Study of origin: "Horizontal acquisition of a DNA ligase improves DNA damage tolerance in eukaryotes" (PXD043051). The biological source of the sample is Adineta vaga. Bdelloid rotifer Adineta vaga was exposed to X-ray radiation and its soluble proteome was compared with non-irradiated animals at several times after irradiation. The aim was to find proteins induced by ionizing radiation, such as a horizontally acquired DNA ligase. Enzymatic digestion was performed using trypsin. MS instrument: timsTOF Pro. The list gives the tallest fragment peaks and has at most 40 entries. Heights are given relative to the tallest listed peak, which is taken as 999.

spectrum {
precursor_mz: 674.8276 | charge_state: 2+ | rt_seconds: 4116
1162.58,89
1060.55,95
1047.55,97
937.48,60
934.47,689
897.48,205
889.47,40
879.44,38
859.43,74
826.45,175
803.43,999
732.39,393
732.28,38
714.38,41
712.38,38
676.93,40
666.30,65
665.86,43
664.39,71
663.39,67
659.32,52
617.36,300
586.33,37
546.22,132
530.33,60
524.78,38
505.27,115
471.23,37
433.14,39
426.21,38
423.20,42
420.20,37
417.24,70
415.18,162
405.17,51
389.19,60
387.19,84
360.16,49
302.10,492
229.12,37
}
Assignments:
- 417.24: y3 +LER
- 530.33: y4 +I
- 617.36: y5 +S
- 732.39: y6 +D
- 803.43: y7 +A
- 934.47: y8 +M
- 1047.55: y9 +L
- 1162.58: y10 +D
- 302.10: b3 +DAD
- 415.18: b4 +L
- 546.22: b5 +M
- 732.28: b7 +AD
- 714.38: y6-18
- 387.19: a4
- 666.30: p-17^2+
- 360.16: internal DLM
Possible sequences:
1. DADLMADSILER (confident, 99%)
Elemental formula: C55H93N15O22S | Theoretical neutral mass: 1347.6340 Da | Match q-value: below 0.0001 | Measured neutral mass: 1347.641 Da | Residues the ladder does not order: D1-A2, L10-R12